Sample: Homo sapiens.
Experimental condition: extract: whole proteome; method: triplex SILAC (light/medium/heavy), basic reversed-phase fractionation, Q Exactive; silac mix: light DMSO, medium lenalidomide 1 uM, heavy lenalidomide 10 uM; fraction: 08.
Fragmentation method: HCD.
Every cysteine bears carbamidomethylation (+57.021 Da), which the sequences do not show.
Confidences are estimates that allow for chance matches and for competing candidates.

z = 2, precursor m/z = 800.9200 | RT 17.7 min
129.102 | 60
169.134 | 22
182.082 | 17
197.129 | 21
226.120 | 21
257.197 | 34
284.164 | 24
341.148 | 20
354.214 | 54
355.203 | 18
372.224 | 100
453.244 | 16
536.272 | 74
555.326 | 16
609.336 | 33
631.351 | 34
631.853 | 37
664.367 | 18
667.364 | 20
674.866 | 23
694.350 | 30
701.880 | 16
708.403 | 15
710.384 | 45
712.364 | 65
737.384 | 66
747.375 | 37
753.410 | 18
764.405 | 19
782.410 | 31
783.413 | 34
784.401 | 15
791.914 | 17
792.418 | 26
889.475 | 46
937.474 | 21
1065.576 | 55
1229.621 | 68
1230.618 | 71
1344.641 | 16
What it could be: {"KKDPNEPQKPVSAY": 0.99}
Elemental formula: C71H113N19O23
Intensity explained: 70%
Bonds covered: 8 of 13
Observed mass: 1599.825 Da
Stretches of unproven order: P4-E6, P7-Q8, P10-V11
Ions assigned:
129.102 | 60 "unknown"
169.134 | 22 "internal-PV-CO"
182.082 | 17 "y1"
197.129 | 21 "internal-PV"
226.120 | 21 "internal-PQ"
257.197 | 34 "b2"
284.164 | 24 "internal-PVS"
341.148 | 20 "internal-PNE"
354.214 | 54 "b3-H2O"
355.203 | 18 "unknown"
372.224 | 100 "b3"
453.244 | 16 "unknown"
536.272 | 74 "y5"
555.326 | 16 "unknown"
609.336 | 33 "unknown"
631.351 | 34 "b11++"
631.853 | 37 "b11++ iso1"
664.367 | 18 "y6"
667.364 | 20 "unknown"
674.866 | 23 "b12++"
694.350 | 30 "b6-H2O"
701.880 | 16 "unknown"
708.403 | 15 "unknown"
710.384 | 45 "b13++"
712.364 | 65 "b6"
737.384 | 66 "unknown"
747.375 | 37 "unknown"
753.410 | 18 "unknown"
764.405 | 19 "unknown"
782.410 | 31 "unknown"
783.413 | 34 "unknown"
784.401 | 15 "unknown"
791.914 | 17 "precursor-H2O++"
792.418 | 26 "precursor-H2O++ iso1"
889.475 | 46 "y8"
937.474 | 21 "b8"
1065.576 | 55 "b9"
1229.621 | 68 "y11"
1230.618 | 71 "y11 iso1"
1344.641 | 16 "y12"